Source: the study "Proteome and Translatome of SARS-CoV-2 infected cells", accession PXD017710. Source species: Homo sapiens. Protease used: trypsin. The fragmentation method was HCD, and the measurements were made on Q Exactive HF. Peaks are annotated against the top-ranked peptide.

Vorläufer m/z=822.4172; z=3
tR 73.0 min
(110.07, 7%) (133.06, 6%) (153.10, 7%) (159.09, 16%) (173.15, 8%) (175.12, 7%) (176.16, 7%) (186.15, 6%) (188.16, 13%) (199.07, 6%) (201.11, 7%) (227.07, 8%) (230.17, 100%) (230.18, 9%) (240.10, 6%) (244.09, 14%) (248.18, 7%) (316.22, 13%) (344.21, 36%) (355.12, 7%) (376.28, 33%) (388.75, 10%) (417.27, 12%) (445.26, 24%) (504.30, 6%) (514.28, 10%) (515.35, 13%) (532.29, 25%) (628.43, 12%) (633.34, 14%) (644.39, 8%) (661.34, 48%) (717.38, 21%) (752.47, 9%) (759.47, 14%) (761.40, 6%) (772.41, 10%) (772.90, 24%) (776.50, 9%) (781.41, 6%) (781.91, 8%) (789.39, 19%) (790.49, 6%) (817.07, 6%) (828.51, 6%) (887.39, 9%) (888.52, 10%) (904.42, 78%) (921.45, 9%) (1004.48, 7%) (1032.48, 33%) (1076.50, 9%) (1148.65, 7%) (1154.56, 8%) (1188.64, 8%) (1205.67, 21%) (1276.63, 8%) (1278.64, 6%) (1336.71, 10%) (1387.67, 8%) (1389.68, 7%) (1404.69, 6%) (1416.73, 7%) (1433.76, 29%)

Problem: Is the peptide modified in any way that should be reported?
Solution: Yes, it carries a TMT 6/10/11-plex tag on the N-terminus and a TMT 6/10/11-plex tag on K17.

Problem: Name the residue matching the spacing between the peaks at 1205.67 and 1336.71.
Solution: They sit 131.04 apart, and that matches methionine (M) (residue mass 131.04).

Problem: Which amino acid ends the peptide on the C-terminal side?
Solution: K, lysine.

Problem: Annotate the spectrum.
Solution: y1 +K(+229.16) at 376.28, y4 +MIR at 776.50, y4^2 at 388.75, y7 +GWE at 1148.65, y8 +G at 1205.67, y9 +M at 1336.71, y10 +P at 1433.76, y10^2 at 717.38, y11^2 +Q at 781.41, b1 +(+229.16)-N at 344.21, b2 +T at 445.26, b3 +S at 532.29, b4 +E at 661.34, b5 +Q at 789.39, b6 +D at 904.42, b7 +Q at 1032.48, y2-NH3 at 515.35, y3-NH3 at 628.43, y4-NH3 at 759.47, y5-NH3 at 888.52, y8-NH3 at 1188.64, y10-NH3 at 1416.73, y11-H2O^2 at 772.41, y11-NH3^2 at 772.90, b3-H2O at 514.28, b6-NH3 at 887.39, a1 at 316.22, a2 at 417.27, a3 at 504.30, a4 at 633.34, a5 at 761.40, a7 at 1004.48, internal QD at 244.09, immonium W at 159.09, tag ion at 230.17, y11^2+i at 781.91

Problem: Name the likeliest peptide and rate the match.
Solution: (+229.16)-NTSEQDQPMGGWEMIRK(+229.16)
Certainty: almost certain